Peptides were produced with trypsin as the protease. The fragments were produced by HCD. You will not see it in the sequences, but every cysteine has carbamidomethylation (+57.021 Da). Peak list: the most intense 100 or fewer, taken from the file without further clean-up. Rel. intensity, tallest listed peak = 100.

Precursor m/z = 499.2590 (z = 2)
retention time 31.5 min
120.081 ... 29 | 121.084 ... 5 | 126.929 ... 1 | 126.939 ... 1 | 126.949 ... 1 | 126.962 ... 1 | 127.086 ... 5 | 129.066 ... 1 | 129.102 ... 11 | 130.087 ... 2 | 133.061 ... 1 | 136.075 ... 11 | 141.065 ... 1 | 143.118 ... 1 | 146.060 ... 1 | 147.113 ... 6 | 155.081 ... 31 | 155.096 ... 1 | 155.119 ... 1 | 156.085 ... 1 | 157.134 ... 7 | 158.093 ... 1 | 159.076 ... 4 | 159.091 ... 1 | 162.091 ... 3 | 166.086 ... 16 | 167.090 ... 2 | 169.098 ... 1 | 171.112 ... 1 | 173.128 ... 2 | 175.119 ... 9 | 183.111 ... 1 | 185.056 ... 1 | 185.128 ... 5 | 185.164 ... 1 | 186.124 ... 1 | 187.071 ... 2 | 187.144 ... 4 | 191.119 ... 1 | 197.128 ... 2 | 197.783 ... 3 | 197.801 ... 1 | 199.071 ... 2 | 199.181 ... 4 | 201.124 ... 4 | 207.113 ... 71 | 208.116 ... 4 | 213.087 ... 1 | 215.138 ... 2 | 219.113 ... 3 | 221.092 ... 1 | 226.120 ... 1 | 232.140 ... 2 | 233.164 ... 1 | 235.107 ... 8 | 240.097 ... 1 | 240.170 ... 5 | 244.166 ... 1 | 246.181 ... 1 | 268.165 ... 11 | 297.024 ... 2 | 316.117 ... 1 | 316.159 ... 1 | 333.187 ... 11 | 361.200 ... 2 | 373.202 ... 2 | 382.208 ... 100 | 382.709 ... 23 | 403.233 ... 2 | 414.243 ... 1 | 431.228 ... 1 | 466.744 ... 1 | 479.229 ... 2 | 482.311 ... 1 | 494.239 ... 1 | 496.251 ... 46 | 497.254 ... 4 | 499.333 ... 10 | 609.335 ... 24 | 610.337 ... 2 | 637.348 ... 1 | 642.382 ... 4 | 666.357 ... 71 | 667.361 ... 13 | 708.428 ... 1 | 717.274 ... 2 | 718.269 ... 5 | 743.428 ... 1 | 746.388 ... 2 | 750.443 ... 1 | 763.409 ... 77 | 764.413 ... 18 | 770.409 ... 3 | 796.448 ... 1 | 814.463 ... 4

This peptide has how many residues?
The peptide is 9 residues long.

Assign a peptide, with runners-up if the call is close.
SFPGIYTGR [high, 99%]

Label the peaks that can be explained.
y7 2+ (382.208) | y7 (763.409) | a2 (207.113) | y6 (666.357) | y4 (496.251) | internal PG (155.081) | immonium F (120.081) | y5 (609.335) | y7 2+ iso1 (382.709) | y7 iso1 (764.413) | y6 iso1 (667.361) | immonium Y (136.075) | internal PGI (268.165) | y3 (333.187) | y1 (175.119) | b2 (235.107) | internal PG-CO (127.086) | immonium F iso1 (121.084) | y4 iso1 (497.254) | a2 iso1 (208.116) | internal TG (159.076) | y7-NH3 (746.388) | y5 iso1 (610.337) | y7-H2O 2+ (373.202) | y2 (232.140) | y4-NH3 (479.229) | internal GI-CO (143.118) | y1-NH3 (158.093) | internal GI (171.112) | internal PGIY (431.228) | y3-NH3 (316.159) | internal TG-H2O (141.065) | internal PG iso1 (156.085)

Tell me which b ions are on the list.
b2.

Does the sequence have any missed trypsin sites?
The peptide contains none.